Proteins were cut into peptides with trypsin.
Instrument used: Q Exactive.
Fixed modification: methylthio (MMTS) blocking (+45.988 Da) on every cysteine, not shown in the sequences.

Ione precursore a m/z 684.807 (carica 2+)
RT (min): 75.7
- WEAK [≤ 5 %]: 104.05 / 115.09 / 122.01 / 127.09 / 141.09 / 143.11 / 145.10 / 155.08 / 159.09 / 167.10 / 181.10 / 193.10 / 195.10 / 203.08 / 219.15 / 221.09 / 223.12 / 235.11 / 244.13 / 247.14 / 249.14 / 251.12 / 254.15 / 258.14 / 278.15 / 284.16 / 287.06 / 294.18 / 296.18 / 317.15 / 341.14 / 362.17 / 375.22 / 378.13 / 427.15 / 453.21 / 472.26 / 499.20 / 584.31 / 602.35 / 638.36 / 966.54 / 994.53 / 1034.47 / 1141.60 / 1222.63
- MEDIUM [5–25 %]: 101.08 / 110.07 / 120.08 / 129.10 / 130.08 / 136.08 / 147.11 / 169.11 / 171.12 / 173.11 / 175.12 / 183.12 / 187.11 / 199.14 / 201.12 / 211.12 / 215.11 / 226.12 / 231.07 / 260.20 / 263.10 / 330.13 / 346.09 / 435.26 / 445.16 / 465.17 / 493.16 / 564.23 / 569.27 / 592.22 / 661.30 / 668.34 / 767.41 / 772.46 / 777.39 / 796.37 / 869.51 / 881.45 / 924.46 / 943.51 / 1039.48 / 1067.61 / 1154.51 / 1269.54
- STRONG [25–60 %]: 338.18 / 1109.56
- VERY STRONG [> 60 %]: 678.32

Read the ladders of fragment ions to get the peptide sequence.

The precursor ion at m/z 684.807 carries charge 2+, so its neutral mass is 1367.599 Da.

The y series goes from the C-terminus, and its starting value is water plus a proton (19.018):
y1 175.12: +156.10 = R
y2 338.18: +163.06 = Y
y3 453.21: +115.03 = D
y5 678.32: +225.11 = a mass that would fit P + Q
y6 777.39: +99.07 = V
y7 924.46: +147.07 = F
y8 1039.48: +115.02 = D
y9 1154.51: +115.03 = D
y10 1269.54: +115.03 = D
What is left from the last y ion to MH+: 99.07 = V

The b-ion series, read from the N-terminus, with a start of 1.007 (one proton):
b 330.13: +329.12 = residues not identified by this step
b 445.16: +115.03 = D
b 592.22: +147.06 = F

Reading, N- to C-terminus: VDDDFV(225.11 Da)DYR (unresolved stretches are given as masses).

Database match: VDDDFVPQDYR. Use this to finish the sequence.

The gap of 225.11 is PQ, calculated 225.111.
Whole peptide: calculated 1367.599 Da, measured 1367.599.

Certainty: very high
Annotated peaks:
175.12	y1
338.18	y2
453.21	y3
678.32	y5
777.39	y6
924.46	y7
1039.48	y8
1154.51	y9
1269.54	y10
330.13	b3
445.16	b4
592.22	b5
661.30	y5-NH3
427.15	b4-H2O
564.23	a5
219.15	int(FV-CO)
235.11	int(DF-CO)
247.14	int(FV)
263.10	int(DF)
341.14	int(PQD)
362.17	int(DFV)
378.13	int(DDF)
493.16	int(DDDF)
120.08	imm F
136.08	imm Y